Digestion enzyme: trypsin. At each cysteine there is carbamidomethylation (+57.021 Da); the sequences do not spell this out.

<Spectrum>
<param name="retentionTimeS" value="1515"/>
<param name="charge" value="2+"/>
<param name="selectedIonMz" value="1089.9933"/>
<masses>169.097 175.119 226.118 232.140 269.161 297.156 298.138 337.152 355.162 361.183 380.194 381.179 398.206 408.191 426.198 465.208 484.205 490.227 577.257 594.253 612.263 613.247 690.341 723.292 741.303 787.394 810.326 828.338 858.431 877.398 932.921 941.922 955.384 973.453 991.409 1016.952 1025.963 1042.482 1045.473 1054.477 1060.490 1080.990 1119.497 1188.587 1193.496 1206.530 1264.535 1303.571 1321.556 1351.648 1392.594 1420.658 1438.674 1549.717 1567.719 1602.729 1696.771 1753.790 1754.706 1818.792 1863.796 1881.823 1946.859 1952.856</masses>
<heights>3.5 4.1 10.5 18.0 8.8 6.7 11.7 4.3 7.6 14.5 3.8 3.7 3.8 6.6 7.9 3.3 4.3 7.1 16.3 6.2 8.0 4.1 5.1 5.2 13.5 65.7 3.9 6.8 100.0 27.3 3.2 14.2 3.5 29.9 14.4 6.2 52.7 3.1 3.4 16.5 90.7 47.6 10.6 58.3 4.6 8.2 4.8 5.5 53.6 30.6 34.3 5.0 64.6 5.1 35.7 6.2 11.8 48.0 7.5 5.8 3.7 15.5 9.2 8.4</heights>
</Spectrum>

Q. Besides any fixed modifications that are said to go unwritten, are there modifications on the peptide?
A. None.

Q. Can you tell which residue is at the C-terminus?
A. Arginine, symbol R.

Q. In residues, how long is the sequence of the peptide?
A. Residue count: 21.

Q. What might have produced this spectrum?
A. AGPAEGEESYKSDAPLSEEGR 0.99

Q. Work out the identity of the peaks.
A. y1 (175.119); y2 (232.140); y3 (361.183); y4 (490.227); y5 (577.257); y6 (690.341); y7 (787.394); y8 (858.431); y9 (973.453); y10 (1060.490); y11 (1188.587); y12 (1351.648); y13 (1438.674); y14 (1567.719); y15 (1696.771); y16 (1753.790); y16^2 (877.398); y17^2 (941.922); y19^2 (1025.963); y20^2 (1054.477); b3 (226.118); b4 (297.156); b5 (426.198); b7 (612.263); b8 (741.303); b9 (828.338); b10 (991.409); b11 (1119.497); b12 (1206.530); b13 (1321.556); b14 (1392.594); b16 (1602.729); b18 (1818.792); y10-H2O (1042.482); y13-H2O (1420.658); y14-H2O (1549.717); y17-H2O^2 (932.921); y19-H2O^2 (1016.952); y20-H2O^2 (1045.473); b5-H2O (408.191); b6-H2O (465.208); b7-H2O (594.253); b8-H2O (723.292); b9-H2O (810.326); a4 (269.161); a5 (398.206); precursor-H2O^2 (1080.990); internal PA (169.097); internal PAE (298.138); internal GPAE (355.162); internal PAEGE (484.205); internal PAEGEE (613.247)

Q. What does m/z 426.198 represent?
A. mz=426.198; ion=b5; description=the first 5 residues (AGPAE), charge 1+

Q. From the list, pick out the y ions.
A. y1, y2, y3, y4, y5, y6, y7, y8, y9, y10, y11, y12, y13, y14, y15, y16, y17, y19 and y20.